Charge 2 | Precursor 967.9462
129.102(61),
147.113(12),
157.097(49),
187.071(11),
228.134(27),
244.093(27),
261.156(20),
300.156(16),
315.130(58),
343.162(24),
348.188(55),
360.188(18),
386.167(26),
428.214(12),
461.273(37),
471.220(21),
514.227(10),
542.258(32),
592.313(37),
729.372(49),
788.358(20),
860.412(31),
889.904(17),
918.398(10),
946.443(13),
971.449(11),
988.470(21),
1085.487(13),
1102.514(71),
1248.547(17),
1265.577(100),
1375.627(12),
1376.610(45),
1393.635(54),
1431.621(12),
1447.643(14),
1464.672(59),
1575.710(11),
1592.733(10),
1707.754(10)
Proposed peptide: (ac)-IADQAQYNQMHMLSNK picked at isotope +1
Certainty: very likely, 95%
Mods: acetylation on the N-terminus
Formula: C81H128N24O27S2
Intensity explained: 79%
Residues whose order the peaks leave open: none
Peak annotations: y1-H2O = 129.102, y1 = 147.113, AD internal = 187.071, DQ internal = 244.093, y2 = 261.156, ADQ internal = 315.130, y3 = 348.188, ADQA internal = 386.167, y4 = 461.273, y5 = 592.313, y6 = 729.372, y13-NH3^2+ = 788.358, y7 = 860.412, y15^2+ = 889.904, y8-NH3 = 971.449, y8 = 988.470, y9-NH3 = 1085.487, y9 = 1102.514, y10-NH3 = 1248.547, y10 = 1265.577, y11-H2O = 1375.627, y11-NH3 = 1376.610, y11 = 1393.635, y12-NH3 = 1447.643, y12 = 1464.672, y13-NH3 = 1575.710, y13 = 1592.733, y14 = 1707.754

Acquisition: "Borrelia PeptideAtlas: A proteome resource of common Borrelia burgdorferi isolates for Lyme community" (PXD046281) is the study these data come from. The sample was prepared from Borreliella burgdorferi.